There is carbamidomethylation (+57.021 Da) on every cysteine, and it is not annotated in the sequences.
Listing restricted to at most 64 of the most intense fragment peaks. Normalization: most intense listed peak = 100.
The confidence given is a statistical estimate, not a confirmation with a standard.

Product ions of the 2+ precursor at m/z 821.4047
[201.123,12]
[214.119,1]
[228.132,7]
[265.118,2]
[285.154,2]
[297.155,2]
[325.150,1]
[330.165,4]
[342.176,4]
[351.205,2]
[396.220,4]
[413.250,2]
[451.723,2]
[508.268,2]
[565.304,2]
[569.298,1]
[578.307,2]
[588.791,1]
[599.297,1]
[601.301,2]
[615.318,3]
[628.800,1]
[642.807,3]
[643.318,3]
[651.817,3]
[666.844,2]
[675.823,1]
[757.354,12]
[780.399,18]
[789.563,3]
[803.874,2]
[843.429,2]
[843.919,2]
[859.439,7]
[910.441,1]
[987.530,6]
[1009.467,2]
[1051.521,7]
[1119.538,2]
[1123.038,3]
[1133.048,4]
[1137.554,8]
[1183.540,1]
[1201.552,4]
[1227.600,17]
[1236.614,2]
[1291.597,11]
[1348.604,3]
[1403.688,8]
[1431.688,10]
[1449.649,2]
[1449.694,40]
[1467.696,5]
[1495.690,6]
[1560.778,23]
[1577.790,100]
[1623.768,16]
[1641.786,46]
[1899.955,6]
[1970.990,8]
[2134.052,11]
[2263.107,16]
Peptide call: GGLNVGAVLM(+15.99)LPDGFK with a calcium ion in place of two protons (+37.947 Da); the site is not settled - 0.40
Interpreted peaks:
228.132  b3
325.150  b4-NH3
342.176  b4
351.205  y3
569.298  b7
1137.554  y11-CH4SO
1183.540  y11-H2O
1201.552  y11
1227.600  b13-CH4SO
1291.597  b13
1348.604  b14
1431.688  b15-CH4SO
1467.696  a15
1495.690  b15
1641.786  parent

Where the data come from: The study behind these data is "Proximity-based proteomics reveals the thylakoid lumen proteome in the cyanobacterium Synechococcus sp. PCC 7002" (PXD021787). The study's record names Synechococcus sp. and Picosynechococcus sp. PCC 7002. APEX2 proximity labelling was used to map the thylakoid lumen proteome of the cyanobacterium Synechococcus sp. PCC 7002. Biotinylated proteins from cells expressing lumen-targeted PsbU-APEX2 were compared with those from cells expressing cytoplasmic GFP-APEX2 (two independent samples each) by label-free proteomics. Sample details: strain: PCC 7002; material: cells; medium: A+ medium, 37 °C, continuous light; treatment: biotin-phenol 2.5 mM 30 min then H2O2 10 mM 1 min (APEX2 labelling); extract: streptavidin enrichment of biotinylated proteins, on-bead trypsin digest. The protein sample was treated with trypsin for digestion. The instrument in this experiment was Q Exactive HF-X. Peaks come from MaxQuant's processed lists, in which most multiply charged fragments are given as 1+.